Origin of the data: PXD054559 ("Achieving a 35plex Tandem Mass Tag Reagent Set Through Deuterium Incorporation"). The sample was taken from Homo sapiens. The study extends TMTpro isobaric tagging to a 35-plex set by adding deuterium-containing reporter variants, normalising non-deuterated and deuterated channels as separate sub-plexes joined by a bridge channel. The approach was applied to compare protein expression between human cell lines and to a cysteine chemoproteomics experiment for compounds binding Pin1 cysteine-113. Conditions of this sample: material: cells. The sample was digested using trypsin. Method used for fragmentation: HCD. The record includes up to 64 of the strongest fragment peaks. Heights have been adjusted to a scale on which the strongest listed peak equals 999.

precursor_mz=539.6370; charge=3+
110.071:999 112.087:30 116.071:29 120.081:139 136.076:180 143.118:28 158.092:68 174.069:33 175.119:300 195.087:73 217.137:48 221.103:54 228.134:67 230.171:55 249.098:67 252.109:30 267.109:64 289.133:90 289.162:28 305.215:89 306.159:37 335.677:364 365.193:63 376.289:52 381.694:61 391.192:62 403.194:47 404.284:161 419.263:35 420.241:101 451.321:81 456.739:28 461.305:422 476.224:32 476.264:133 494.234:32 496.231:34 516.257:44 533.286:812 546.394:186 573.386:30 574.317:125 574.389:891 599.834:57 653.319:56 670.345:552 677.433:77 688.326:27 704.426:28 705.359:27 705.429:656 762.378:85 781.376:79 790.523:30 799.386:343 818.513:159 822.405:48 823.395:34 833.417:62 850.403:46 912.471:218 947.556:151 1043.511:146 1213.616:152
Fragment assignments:
- 175.12: y1
- 306.16: y2
- 476.26: y4
- 533.29: y5
- 670.35: y6
- 335.68: y6^2
- 799.39: y7
- 912.47: y8
- 456.74: y8^2
- 1043.51: y9
- 1213.62: y11
- 404.28: b1
- 461.31: b2
- 574.39: b3
- 705.43: b4
- 818.51: b5
- 947.56: b6
- 599.83: b9^2
- 158.09: y1-17
- 289.13: y2-17
- 516.26: y5-17
- 653.32: y6-17
- 781.38: y7-18
- 391.19: y7-18^2
- 376.29: a1
- 546.39: a3
- 677.43: a4
- 790.52: a5
- 195.09: HG internal
- 228.13: GGL internal
- 249.10: EH-18 internal
- 252.11: HGG internal
- 267.11: EH internal
- 365.19: HGGL internal
- 110.07: imm H
- 112.09: imm R-17
- 305.22: intact tag
Peptide: [TMTpro]-VGLMLEHGGLMR, probability 99%
Chemical formula: C64[13C]7H122N18[15N]2O18S2 | Error: +1.8 ppm | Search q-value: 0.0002 | Precursor neutral mass: 1615.889 Da | Order taken from the database: none